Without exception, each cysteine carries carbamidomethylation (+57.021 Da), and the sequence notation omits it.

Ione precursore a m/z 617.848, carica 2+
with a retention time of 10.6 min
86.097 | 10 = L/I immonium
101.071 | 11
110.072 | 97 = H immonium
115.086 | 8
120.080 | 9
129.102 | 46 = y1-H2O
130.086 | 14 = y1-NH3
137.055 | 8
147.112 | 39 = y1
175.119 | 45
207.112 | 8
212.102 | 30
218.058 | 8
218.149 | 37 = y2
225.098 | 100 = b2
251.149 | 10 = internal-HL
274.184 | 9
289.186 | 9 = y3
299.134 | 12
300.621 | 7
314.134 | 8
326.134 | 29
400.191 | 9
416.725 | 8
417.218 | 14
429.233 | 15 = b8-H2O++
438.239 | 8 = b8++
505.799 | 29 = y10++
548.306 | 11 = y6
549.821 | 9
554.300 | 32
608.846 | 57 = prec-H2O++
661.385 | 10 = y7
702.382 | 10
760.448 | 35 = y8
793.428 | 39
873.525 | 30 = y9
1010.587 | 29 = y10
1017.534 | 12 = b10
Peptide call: HSHLVLTSAAAK 0.99
PTMs: none
Elemental formula: C54H91N17O16
Calculated mass: 1233.6830 Da
Share of listed intensity explained: 66%
Bond coverage: 9 of 11
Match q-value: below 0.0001
Protein: Large ribosomal subunit protein uL4 (rplD, Q1D774)
Position in protein: 189-200
Taxon: Myxococcus xanthus
Precursor neutral mass: 1233.681 Da
Stretches of unproven order: H1-S2, T7-S8

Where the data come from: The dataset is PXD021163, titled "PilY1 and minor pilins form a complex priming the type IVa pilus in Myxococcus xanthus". Material from Myxococcus xanthus DK 1622 was analysed. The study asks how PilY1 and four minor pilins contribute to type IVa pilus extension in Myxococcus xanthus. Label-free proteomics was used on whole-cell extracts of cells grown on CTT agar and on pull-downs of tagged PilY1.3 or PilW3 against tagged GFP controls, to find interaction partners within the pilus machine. Cells lysed in 2% SLS at 95 °C, reduced (TCEP), alkylated (iodoacetamide), acetone precipitated, trypsin digested, C18 desalted; nanoLC C18 120 min gradient on Q Exactive Plus, data-dependent MS/MS, label-free quantification (iBAQ). Experimental condition: strain: DK1622 derivative. Proteins were subjected to digestion with trypsin.